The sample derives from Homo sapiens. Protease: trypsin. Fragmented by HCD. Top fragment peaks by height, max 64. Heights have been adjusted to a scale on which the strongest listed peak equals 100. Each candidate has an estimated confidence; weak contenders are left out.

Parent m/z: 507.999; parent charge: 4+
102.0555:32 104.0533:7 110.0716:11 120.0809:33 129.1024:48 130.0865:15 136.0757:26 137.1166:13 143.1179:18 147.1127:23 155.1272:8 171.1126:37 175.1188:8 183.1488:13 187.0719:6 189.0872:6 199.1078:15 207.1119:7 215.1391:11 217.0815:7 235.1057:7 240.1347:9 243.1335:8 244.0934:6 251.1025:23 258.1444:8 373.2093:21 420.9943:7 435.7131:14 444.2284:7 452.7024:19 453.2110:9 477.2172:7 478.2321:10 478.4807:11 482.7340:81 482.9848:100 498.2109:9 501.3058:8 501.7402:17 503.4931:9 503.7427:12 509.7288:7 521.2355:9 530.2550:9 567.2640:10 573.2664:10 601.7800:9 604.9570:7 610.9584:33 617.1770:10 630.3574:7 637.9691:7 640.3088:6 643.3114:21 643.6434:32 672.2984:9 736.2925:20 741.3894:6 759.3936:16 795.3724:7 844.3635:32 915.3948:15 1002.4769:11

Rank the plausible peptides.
{"TPLEKEEAEN(deam)QEEKPEK": "highly likely"}

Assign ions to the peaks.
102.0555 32 immonium E
104.0533 7 ?
110.0716 11 ?
120.0809 33 ?
129.1024 48 y1-H2O
130.0865 15 y1-NH3
136.0757 26 ?
137.1166 13 ?
143.1179 18 ?
147.1127 23 y1
155.1272 8 ?
171.1126 37 a2
175.1188 8 ?
183.1488 13 ?
187.0719 6 ?
189.0872 6 ?
199.1078 15 b2
207.1119 7 ?
215.1391 11 ?
217.0815 7 ?
235.1057 7 ?
240.1347 9 ?
243.1335 8 ?
244.0934 6 ?
251.1025 23 ?
258.1444 8 y2-H2O
373.2093 21 y3
420.9943 7 ?
435.7131 14 y7-NH3++
444.2284 7 y7++
452.7024 19 ?
453.2110 9 ?
477.2172 7 ?
478.2321 10 ?
478.4807 11 ?
482.7340 81 y16++++
482.9848 100 y16++++ 13C
498.2109 9 ?
501.3058 8 y4
501.7402 17 y8++
503.4931 9 p-H2O++++
503.7427 12 p-NH3++++
509.7288 7 ?
521.2355 9 ?
530.2550 9 y13+++
567.2640 10 ?
573.2664 10 y14+++
601.7800 9 y10++
604.9570 7 ?
610.9584 33 y15+++
617.1770 10 ?
630.3574 7 y5
637.9691 7 ?
640.3088 6 ?
643.3114 21 y16+++
643.6434 32 y16+++ 13C
672.2984 9 ?
736.2925 20 ?
741.3894 6 y6-H2O
759.3936 16 y6
795.3724 7 ?
844.3635 32 ?
915.3948 15 ?
1002.4769 11 y8